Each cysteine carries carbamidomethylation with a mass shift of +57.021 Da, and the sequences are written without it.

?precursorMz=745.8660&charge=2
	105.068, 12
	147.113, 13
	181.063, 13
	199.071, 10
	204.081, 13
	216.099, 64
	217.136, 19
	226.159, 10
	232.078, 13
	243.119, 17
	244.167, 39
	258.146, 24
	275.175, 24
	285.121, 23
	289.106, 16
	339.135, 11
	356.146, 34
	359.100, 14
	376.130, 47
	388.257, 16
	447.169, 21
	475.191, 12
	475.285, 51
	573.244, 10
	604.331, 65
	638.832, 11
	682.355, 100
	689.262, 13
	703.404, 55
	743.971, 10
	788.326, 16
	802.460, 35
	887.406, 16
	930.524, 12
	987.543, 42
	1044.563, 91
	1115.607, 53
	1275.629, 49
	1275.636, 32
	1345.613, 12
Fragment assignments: 147.113 y1, 199.071 b2-NH3, 216.099 b2, 258.146 y2-NH3, 275.175 y2, 359.100 b3-NH3, 376.130 b3, 388.257 y3, 447.169 b4, 475.285 y4, 604.331 y5, 689.262 b7, 703.404 y6, 788.326 b8, 802.460 y7, 887.406 b9, 930.524 y8, 987.543 y9, 1044.563 y10, 1115.607 y11, 1275.636 y12
Proposed sequence: SQCAGGQVVESIQK
Confidence: 0.99
Formula: C60H103N19O23S | Explained intensity: 63% | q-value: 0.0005 | Measured neutral mass: 1489.717 Da

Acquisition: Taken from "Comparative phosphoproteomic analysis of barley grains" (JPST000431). Experimental condition: organism: Hordeum vulgare; material: seed embryo; extract: phosphopeptide enrichment (HAMMOC). The digesting enzyme was trypsin. Which instrument? TripleTOF 5600.